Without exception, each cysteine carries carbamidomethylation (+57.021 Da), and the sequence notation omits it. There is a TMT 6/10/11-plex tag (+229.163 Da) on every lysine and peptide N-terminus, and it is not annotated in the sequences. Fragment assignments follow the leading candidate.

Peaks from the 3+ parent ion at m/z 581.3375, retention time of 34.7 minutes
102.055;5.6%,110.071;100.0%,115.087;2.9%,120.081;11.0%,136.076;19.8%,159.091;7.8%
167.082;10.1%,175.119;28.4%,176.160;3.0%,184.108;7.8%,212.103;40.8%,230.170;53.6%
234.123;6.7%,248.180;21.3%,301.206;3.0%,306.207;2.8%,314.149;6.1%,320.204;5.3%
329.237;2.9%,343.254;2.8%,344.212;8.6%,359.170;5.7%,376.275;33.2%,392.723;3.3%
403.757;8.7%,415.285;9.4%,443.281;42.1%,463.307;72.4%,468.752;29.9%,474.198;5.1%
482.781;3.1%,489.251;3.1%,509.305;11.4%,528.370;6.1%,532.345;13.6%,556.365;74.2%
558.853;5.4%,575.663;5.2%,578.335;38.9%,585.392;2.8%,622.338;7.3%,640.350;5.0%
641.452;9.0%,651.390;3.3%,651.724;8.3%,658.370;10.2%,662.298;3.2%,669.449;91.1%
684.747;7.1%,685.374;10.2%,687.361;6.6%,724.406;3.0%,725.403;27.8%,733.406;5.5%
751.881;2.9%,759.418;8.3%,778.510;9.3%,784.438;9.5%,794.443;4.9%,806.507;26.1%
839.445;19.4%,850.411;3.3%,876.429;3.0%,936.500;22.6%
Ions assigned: 376.275 [y(1)+], 463.307 [y(2)+], 578.335 [y(3)+], 725.403 [y(4)+], 839.445 [y(5)+], 936.500 [y(6)+], 468.752 [y(6)++], 344.212 [b(1)+], 443.281 [b(2)+], 556.365 [b(3)+], 669.449 [b(4)+], 806.507 [b(5)+], 403.757 [b(5)++], 509.305 [b(7)++], 640.350 [b(9)++], 415.285 [a(2)+], 528.370 [a(3)+], 641.452 [a(4)+], 778.510 [a(5)+], 575.663 [precursor-NH3+++], 184.108 [internal PN-CO], 212.103 [internal PN], 359.170 [internal PNF], 474.198 [internal PNFN(deam)], 110.071 [H immonium], 120.081 [F immonium], 230.170 [whole tag]
Sequence: NVIIHPNFN(deam)SK (prob. 99%)
Mods: deamidation on N9
Chemical formula: C74[13C]8H130N18[15N]2O21
Calculated mass: 1740.9928 Da
Intensity explained: 75%
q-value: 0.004
Source protein: Trypsin-like serine protease (C7EYE2)
Protein positions: 210-220
Observed mass: 1740.991 Da
Residues whose order the peaks leave open: none

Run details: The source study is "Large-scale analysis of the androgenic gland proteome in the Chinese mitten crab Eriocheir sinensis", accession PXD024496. The sample comes from Eriocheir sinensis. Conditions of this sample: material: androgenic gland. Protein cleavage by trypsin. MS instrument: Q Exactive HF | fragmentation: HCD.